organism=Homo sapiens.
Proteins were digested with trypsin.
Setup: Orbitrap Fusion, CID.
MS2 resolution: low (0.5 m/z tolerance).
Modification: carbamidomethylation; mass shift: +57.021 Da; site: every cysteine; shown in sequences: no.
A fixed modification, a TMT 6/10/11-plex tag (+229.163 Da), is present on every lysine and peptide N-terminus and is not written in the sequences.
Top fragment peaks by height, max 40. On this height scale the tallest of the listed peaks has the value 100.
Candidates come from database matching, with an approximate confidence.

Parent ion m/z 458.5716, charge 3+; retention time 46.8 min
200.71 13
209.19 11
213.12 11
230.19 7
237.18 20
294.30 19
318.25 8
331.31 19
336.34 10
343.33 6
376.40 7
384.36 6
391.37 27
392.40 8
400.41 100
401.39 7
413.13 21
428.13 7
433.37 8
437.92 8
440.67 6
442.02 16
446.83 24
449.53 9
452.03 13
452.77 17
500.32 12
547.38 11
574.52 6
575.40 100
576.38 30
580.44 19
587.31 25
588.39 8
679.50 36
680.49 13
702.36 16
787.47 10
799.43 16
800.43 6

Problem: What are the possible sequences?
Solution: TPFPDSSTHR
Chance of being right: 99%

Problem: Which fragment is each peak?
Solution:
  294.30 y5^2 or y2-H2O
  331.31 b1
  391.37 y7-H2O^2
  400.41 y7^2 or a2
  413.13 y3
  437.92 b6^2
  452.77 precursor-H2O^3
  500.32 y4
  547.38 a3
  575.40 b3
  576.38 b3+i
  587.31 y5
  588.39 y5+i
  702.36 y6
  787.47 b5
  799.43 y7
  800.43 y7+i

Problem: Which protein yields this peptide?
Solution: Plasminogen activator inhibitor 1 (SERPINE1, P05121), residues 200 to 209.

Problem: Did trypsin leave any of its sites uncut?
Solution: Missed sites: 0.

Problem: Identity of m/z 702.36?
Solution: Assignment for m/z 702.36: y6, i.e. the last 6 residues (DSSTHR), charge 1+.